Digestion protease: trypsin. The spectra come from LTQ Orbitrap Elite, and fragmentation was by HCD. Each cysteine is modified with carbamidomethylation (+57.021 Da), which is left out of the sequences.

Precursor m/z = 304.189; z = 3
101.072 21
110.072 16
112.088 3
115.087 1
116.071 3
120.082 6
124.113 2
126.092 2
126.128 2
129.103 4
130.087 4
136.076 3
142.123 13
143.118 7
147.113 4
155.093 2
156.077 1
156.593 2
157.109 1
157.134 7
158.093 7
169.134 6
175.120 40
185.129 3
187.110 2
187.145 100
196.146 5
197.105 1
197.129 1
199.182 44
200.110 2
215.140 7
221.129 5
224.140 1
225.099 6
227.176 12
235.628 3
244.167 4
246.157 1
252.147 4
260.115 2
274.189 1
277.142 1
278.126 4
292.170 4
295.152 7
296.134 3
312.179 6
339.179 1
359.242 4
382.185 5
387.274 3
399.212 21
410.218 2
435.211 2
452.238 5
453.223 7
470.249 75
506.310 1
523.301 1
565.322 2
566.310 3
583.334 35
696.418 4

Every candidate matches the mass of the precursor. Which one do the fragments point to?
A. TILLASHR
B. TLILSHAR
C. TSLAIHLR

Option A: TILLASHR.

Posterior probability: 0.99
Fragment ions:
a2: 187.145
y4: 470.249
int(IL-CO): 199.182
y1: 175.120
y5: 583.334
y3: 399.212
imm H: 110.072
int(IL): 227.176
y2-NH3: 295.152
y4-NH3: 453.223
b2: 215.140
y1-NH3: 158.093
int(LA-CO): 157.134
int(SH): 225.099
y2: 312.179
y4-H2O: 452.238
y3-NH3: 382.185
y5++: 292.170
y6: 696.418
int(LA): 185.129
imm R-NH3: 112.088
y5-NH3: 566.310
y4++: 235.628
y3++: 200.110
y2++: 156.593
y5-H2O: 565.322
y1-H2O: 157.109
b2-H2O: 197.129
int(SH-CO): 197.105